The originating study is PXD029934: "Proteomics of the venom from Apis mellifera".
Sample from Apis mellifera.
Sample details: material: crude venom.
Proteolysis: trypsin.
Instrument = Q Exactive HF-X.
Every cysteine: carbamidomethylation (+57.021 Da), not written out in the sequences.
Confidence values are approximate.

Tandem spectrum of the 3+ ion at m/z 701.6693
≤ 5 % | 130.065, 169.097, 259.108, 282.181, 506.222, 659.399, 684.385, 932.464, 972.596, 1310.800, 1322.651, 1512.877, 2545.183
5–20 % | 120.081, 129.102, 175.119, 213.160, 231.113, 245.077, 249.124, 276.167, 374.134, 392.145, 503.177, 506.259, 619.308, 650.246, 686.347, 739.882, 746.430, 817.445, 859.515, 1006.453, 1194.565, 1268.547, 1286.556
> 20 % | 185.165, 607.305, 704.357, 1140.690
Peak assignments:
* 704.357 = y6
* 607.305 = y5
* 1268.547 = b10-H2O
* 1286.556 = b10
* 175.119 = y1
* 120.081 = Imm-F
* 249.124 = a2
* 506.259 = y4
* 276.167 = y2
* 686.347 = y6-H2O
* 503.177 = b4-H2O
* 245.077 = internal DE
* 817.445 = y7
* 650.246 = b5-H2O
* 392.145 = b3
* 1006.453 = b8-H2O
* 374.134 = b3-H2O
* 1194.565 = y10
* 506.222 = internal KDFD
* 259.108 = b2-H2O
* 932.464 = y8
* 1322.651 = y11
Best match: EFDEFLKDFDLPTTETR
Estimated confidence: 99%
Modified residues: none | Elemental formula: C95H139N21O33 | Mass error: +0.8 ppm | Intensity explained: 58% | Bond coverage: 10 of 16 | Taxon: Apis mellifera | Residues whose order the peaks leave open: E1-D3, E4-L6, D8-F9, T14-E15